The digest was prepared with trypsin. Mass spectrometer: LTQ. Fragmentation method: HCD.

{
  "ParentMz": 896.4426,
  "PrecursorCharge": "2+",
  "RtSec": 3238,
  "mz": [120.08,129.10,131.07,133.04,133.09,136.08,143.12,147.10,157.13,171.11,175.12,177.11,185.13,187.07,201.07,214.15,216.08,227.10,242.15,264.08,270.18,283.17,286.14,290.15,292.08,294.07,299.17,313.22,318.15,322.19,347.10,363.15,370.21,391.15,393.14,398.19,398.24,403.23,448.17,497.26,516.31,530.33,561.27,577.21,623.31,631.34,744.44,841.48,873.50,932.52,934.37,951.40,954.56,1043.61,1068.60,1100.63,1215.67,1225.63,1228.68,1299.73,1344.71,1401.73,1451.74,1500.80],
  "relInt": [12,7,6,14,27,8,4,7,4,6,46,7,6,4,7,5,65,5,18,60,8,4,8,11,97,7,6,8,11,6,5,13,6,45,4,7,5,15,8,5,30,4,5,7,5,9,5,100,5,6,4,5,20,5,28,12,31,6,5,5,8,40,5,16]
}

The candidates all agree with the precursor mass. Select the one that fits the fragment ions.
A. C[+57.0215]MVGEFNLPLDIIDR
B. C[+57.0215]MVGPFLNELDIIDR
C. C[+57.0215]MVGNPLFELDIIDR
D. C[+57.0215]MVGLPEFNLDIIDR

Answer A: C[+57.0215]MVGEFNLPLDIIDR.

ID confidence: very strong, 99%
Peaks accounted for: 175.12: y1, 290.15: y2, 403.23: y3, 516.31: y4, 631.34: y5, 841.48: y7, 954.56: y8, 1068.60: y9, 1215.67: y10, 1344.71: y11, 1401.73: y12, 1500.80: y13, 292.08: b2, 391.15: b3, 448.17: b4, 577.21: b5, 951.40: b8, 934.37: b8-NH3, 133.04: a1, 264.08: a2, 363.15: a3, 187.07: int GE, 286.14: int VGE, 120.08: Imm-F